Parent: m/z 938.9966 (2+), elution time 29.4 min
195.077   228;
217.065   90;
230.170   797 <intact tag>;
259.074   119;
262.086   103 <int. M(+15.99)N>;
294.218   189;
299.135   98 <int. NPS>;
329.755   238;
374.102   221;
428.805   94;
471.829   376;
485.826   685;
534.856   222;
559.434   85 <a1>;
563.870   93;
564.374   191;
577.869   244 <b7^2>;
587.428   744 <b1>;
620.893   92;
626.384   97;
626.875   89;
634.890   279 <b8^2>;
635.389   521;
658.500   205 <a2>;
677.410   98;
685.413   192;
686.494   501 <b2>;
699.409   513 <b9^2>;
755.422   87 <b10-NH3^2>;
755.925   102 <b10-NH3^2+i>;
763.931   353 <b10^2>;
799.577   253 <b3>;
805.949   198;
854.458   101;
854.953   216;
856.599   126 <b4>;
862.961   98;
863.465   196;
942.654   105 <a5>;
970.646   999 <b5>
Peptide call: (+229.16)-K(+229.16)VLGNPSNEEM(+15.99)NA
ID confidence: 99%
Alternatives: none
PTMs: a TMT 6/10/11-plex tag on the N-terminus, a TMT 6/10/11-plex tag on K1 and oxidation on M11
Chemical formula: C73[13C]8H135N19[15N]2O27S
Theoretical neutral mass: 1875.9766 Da
Precursor error: +1.1 ppm
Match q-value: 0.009
Protein match: Myosin light chain 1/3, skeletal muscle isoform (Myl1, P05977)
Residues: 87-99

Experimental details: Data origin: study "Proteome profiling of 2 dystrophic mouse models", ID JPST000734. Sample: Mus musculus. Experimental condition: strain: C57BL/6 background; material: tibialis anterior muscle; health: mixed: healthy and Duchenne muscular dystrophy models; multiplexed genotypes: wild type, mdx, mdx52 (3 mice each); fraction: IEF fraction 59. Digest: trypsin. Fragmentation: HCD; instrument: Q Exactive.